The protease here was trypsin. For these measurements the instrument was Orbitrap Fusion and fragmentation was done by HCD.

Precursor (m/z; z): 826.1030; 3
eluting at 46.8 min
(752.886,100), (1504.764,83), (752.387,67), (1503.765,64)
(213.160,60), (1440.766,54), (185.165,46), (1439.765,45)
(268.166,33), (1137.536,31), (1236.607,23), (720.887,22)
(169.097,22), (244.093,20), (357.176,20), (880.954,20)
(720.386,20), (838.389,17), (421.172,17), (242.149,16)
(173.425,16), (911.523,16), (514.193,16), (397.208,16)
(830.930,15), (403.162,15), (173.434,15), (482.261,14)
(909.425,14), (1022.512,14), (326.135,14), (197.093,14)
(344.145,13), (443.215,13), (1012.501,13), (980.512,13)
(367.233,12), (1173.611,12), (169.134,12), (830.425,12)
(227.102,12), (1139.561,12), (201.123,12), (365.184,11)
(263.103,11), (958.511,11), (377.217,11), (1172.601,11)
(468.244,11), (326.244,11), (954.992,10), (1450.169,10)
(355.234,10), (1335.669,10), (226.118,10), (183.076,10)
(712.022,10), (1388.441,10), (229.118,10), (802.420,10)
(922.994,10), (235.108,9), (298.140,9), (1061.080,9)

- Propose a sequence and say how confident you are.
  VLLQDFTGVPAVVDLAAMRDAM[Oxidation]K
Assignment confidence: high, 90%
Close rivals: VLLQDFTGVPAVVDLAAM[Oxidation]RDAMK (very low, 10%)
The doubt is over which residue is modified.

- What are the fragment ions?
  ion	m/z
a2	185.165
b2	213.160
internal VPA	268.166
b3	326.244
internal LLQ	355.234
internal LQD	357.176
y3	365.184
internal VPAV	367.233
internal DFTG	421.172
internal PAVVD	482.261
y14-CH4SO++	720.386
y14-CH4SO++ isotope	720.887
y14++	752.387
y14++ isotope	752.886
y16++	830.425
y16++ isotope	830.930
y7	838.389
y17++	880.954
y8	909.425
y9-CH4SO	958.511
y9	1022.512
y10	1137.536
y11-CH4SO	1172.601
y11-CH4SO isotope	1173.611
y11	1236.607
y12	1335.669
y14-CH4SO	1439.765
y14-CH4SO isotope	1440.766
y14	1503.765
y14 isotope	1504.764